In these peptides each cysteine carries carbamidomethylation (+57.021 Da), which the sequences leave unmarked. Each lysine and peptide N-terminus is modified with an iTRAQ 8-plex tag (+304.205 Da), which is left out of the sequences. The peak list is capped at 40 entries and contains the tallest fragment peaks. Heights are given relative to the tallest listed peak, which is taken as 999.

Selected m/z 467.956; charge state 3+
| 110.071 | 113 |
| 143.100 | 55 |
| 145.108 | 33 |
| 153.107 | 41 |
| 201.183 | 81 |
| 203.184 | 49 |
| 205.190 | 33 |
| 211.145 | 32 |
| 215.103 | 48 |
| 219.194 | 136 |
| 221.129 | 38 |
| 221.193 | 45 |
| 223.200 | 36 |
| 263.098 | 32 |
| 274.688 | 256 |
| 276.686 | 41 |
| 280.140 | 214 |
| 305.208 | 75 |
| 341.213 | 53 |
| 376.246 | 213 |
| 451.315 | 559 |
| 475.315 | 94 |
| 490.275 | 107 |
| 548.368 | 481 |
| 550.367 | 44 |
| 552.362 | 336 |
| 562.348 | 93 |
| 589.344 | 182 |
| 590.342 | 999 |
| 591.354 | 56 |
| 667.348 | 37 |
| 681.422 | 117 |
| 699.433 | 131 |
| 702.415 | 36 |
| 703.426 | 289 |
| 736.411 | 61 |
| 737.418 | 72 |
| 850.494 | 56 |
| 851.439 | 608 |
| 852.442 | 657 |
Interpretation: AVDIFTK
How sure: 0.99
Could also be: none in contention
Explained intensity: 46%; Cleavages seen: 6 of 6; Neutral mass: 1400.846 Da; Residues the ladder does not order: none
Peak identities: 215.103 VD internal, 276.686 y2^2, 341.213 y3-H2O^2, 376.246 b1, 451.315 y1, 475.315 b2, 552.362 y2, 562.348 a3, 590.342 b3, 681.422 y3-H2O, 699.433 y3, 703.426 b4, 850.494 b5

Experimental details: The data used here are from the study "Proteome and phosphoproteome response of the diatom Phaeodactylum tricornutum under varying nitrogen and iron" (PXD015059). Species of origin: Phaeodactylum tricornutum. Sample details: material: cells. Protease: trypsin. Instrument | LTQ Orbitrap Velos.